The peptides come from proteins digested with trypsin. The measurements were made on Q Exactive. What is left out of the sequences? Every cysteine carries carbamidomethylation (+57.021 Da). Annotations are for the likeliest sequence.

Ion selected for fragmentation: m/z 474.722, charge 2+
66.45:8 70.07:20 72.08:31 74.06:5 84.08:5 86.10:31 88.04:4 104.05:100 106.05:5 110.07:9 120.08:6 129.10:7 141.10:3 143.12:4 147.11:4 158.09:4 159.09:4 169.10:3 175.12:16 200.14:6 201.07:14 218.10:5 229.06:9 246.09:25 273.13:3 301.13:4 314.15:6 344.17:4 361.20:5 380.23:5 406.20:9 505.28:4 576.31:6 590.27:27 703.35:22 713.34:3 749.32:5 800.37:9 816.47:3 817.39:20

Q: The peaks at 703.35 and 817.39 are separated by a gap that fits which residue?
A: With a residue mass of 114.04, asparagine (N) matches the gap of 114.04.

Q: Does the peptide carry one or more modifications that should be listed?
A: No, none.

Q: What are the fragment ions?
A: 86.10 -> imm(L/I); 88.04 -> imm(D); 104.05 -> imm(M); 158.09 -> y1-NH3; 159.09 -> imm(W); 175.12 -> y1; 218.10 -> a2; 229.06 -> b2-NH3; 246.09 -> b2; 344.17 -> y2-NH3; 361.20 -> y2; 590.27 -> y4; 703.35 -> y5; 800.37 -> y6-NH3; 817.39 -> y6

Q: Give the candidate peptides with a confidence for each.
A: MNIDNWR 99%
Likely also present: HYYDIGVAVSGSR, charge 3, m/z 475.24; its peaks: 301.13 -> b2; 406.20 -> y4; 505.28 -> y5; 576.31 -> y6; 749.32 -> b6